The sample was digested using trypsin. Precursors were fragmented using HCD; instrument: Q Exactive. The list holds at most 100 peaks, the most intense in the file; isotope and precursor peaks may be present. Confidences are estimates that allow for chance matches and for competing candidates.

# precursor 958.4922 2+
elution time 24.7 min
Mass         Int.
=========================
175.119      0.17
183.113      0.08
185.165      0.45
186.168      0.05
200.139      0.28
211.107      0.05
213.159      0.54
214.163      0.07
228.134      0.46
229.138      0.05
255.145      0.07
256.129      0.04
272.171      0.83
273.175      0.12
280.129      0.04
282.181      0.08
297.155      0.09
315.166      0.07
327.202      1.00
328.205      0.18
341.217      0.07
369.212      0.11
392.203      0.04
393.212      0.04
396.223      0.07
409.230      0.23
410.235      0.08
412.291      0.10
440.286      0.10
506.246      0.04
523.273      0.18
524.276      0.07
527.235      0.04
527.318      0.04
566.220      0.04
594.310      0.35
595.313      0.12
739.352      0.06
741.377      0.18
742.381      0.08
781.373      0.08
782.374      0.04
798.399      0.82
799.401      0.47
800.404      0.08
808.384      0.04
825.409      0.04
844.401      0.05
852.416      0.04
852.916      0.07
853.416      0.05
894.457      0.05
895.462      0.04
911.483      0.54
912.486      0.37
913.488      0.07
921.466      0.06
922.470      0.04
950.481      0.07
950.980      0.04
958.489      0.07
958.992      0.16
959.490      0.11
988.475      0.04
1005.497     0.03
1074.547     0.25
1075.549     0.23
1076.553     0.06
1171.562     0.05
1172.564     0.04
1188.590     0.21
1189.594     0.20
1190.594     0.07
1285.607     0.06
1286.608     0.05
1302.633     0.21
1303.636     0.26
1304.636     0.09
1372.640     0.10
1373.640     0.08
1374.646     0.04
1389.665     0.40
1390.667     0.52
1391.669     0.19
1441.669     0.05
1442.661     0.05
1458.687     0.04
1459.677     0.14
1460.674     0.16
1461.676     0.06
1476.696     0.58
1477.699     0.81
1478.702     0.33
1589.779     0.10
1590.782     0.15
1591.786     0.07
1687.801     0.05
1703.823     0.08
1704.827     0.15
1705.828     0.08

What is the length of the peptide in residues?
17 residues.

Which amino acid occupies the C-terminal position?
The residue is arginine (R).

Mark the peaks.
175.12 -> y1, 185.17 -> a2, 186.17 -> a2 13C, 200.14 -> int(LN-CO), 213.16 -> b2, 214.16 -> b2 13C, 228.13 -> int(LN), 229.14 -> int(LN) 13C, 255.15 -> y2-NH3, 272.17 -> y2, 273.18 -> y2 13C, 297.16 -> int(NLS-H2O), 315.17 -> int(NLS), 327.20 -> b3, 328.21 -> b3 13C, 341.22 -> int(LNL), 392.20 -> y3-NH3, 409.23 -> y3, 410.24 -> y3 13C, 412.29 -> a4, 440.29 -> b4, 506.25 -> y4-NH3, 523.27 -> y4, 524.28 -> y4 13C, 527.32 -> b5, 594.31 -> y5, 595.31 -> y5 13C, 741.38 -> y6, 742.38 -> y6 13C, 781.37 -> y7-NH3, 782.37 -> y7-NH3 13C, 798.40 -> y7, 799.40 -> y7 13C, 800.40 -> y7 13C2, 825.41 -> b8-NH3, 852.42 -> y15++, 852.92 -> y15++ 13C, 853.42 -> y15++ 13C2, 894.46 -> y8-NH3, 895.46 -> y8-NH3 13C, 911.48 -> y8, 912.49 -> y8 13C, 913.49 -> y8 13C2, 958.49 -> parent++, 988.48 -> b9-NH3, 1005.50 -> b9, 1074.55 -> y9, 1075.55 -> y9 13C, 1076.55 -> y9 13C2, 1171.56 -> y10-NH3, 1172.56 -> y10-NH3 13C, 1188.59 -> y10, 1189.59 -> y10 13C, 1190.59 -> y10 13C2, 1285.61 -> y11-NH3, 1286.61 -> y11-NH3 13C, 1302.63 -> y11, 1303.64 -> y11 13C, 1304.64 -> y11 13C2, 1372.64 -> y12-NH3, 1373.64 -> y12-NH3 13C, 1374.65 -> y12-NH3 13C2, 1389.67 -> y12, 1390.67 -> y12 13C, 1391.67 -> y12 13C2, 1458.69 -> y13-H2O, 1459.68 -> y13-NH3, 1460.67 -> y13-NH3 13C, 1461.68 -> y13-NH3 13C2, 1476.70 -> y13, 1477.70 -> y13 13C, 1478.70 -> y13 13C2, 1589.78 -> y14, 1590.78 -> y14 13C, 1591.79 -> y14 13C2, 1703.82 -> y15, 1704.83 -> y15 13C, 1705.83 -> y15 13C2

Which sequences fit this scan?
VLNLSSNNYLGFANHPR (probable); VINLSSNNYLGFANHPR (unlikely)
Mass alone cannot separate the I and L versions.

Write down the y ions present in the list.
y1, y2, y3, y4, y5, y6, y7, y8, y9, y10, y11, y12, y13, y14 and y15.

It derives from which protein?
8-amino-7-oxononanoate synthase (COPRO5265_1289, B5Y9Z4, Coprothermobacter proteolyticus), residues 40 to 56 (not unique: other genes encoding it, 1).

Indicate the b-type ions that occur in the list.
b2, b3, b4, b5 and b9.

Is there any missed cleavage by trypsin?
Zero missed sites.